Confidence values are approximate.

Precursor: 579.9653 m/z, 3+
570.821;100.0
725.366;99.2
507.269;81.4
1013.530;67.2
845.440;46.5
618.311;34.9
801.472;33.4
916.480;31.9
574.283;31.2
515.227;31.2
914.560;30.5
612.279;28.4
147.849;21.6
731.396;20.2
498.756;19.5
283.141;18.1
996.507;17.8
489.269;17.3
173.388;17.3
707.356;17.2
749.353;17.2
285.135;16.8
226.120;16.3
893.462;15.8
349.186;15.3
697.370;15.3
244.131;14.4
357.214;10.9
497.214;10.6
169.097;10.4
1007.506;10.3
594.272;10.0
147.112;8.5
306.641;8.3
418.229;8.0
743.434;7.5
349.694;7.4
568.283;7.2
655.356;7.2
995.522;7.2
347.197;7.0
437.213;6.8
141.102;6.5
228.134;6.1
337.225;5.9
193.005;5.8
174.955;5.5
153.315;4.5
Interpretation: FHTEPIPANLEAAAEK, probability 0.99
Bond coverage: 12 of 15
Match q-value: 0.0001
Organism: Ferrimicrobium acidiphilum
Fragment matches:
141.10 → int PA-CO
147.11 → y1
169.10 → int PA
228.13 → int NL
283.14 → int PAN
285.14 → b2
306.64 → b5++
347.20 → y3
418.23 → y4
489.27 → y5
497.21 → b4-H2O
498.76 → y10-NH3++
507.27 → y10++
515.23 → b4
574.28 → parent-NH3+++
594.27 → b5-H2O
612.28 → b5
618.31 → y6
697.37 → a6
707.36 → b6-H2O
725.37 → b6
731.40 → y7
845.44 → y8
893.46 → b8
916.48 → y9
995.52 → y10-H2O
996.51 → y10-NH3
1007.51 → b9
1013.53 → y10

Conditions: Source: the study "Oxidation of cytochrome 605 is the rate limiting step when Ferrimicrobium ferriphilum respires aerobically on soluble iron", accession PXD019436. The biological material was derived from Ferrimicrobium acidiphilum DSM 19497. Sample details: run type: fraction series; strain: DSM 19497; material: cells; fraction: basic reverse phase fraction 06. Enzyme: trypsin. Fragmentation: HCD; instrument: Orbitrap Fusion.